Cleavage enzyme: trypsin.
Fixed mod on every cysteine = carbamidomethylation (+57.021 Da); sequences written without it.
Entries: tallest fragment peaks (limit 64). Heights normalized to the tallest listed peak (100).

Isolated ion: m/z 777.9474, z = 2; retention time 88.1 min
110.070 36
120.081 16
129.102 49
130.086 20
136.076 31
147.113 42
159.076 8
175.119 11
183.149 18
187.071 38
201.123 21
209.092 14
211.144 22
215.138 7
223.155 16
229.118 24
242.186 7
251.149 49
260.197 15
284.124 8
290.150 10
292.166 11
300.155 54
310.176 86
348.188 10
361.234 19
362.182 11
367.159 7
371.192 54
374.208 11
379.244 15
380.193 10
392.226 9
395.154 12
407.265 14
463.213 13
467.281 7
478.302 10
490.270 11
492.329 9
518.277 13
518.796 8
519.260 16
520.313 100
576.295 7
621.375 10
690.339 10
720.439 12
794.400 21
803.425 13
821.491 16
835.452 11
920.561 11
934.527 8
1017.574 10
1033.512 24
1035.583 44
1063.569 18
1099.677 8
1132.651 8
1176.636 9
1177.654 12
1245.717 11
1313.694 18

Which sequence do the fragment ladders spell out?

Precursor: m/z 777.9474; charge: 2+; neutral mass: 1553.880 Da.

y ions read from the C-terminal end; the starting point is water plus a proton (19.018):
y1 147.113: +128.095 = K
y2 310.176: +163.063 = Y
y4 520.313: +210.137 = a mass that would fit L/I + P
y(n) 835.452: +315.139 = a mass that would fit E + W
y(n) 934.527: +99.075 = V
y(n) 1063.569: +129.042 = E
y(n) 1176.636: +113.067 = L/I
y(n) 1313.694: +137.058 = H
From the last y ion to the intact peptide (MH+): 241.19 = a mass that would fit K + L/I

b series from the N-terminal end, starting value H+ (1.007):
b2 242.186: +241.179 = a mass that would fit K + L/I
b3 379.244: +137.058 = H
b4 492.329: +113.085 = L/I
b5 621.375: +129.046 = E
b6 720.439: +99.064 = V
b7 821.491: +101.052 = T
b8 920.561: +99.070 = V
b9 1035.583: +115.022 = D
b10 1132.651: +97.068 = P
b11 1245.717: +113.066 = L/I
Between the last b ion and the whole peptide (MH+ - H2O): 291.16 = a mass that would fit K + Y

What the steps support is [241.179 Da]HLEVTVDPLYK; they leave the rest open. Each L may be isoleucine.

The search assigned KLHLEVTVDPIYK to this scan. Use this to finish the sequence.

241.179 = KL (calculated 241.179)
Its calculated mass is 1553.882 Da, and the precursor gives 1553.880.

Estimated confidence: near certain, 99%
Peak labels: 110.070 = imm. H, 129.102 = y1-H2O, 130.086 = y1-NH3, 136.076 = imm. Y, 147.113 = y1, 183.149 = internal PI-CO, 201.123 = internal VT, 211.144 = internal PI, 223.155 = internal LH-CO, 229.118 = internal EV, 242.186 = b2, 251.149 = internal LH, 292.166 = y2-H2O, 310.176 = y2, 361.234 = b3-H2O, 362.182 = internal HLE-H2O, 374.208 = internal PIY, 379.244 = b3, 380.193 = internal HLE, 492.329 = b4, 520.313 = y4, 621.375 = b5, 720.439 = b6, 821.491 = b7, 835.452 = y7, 920.561 = b8, 934.527 = y8, 1017.574 = b9-H2O, 1035.583 = b9, 1063.569 = y9, 1132.651 = b10, 1176.636 = y10, 1245.717 = b11, 1313.694 = y11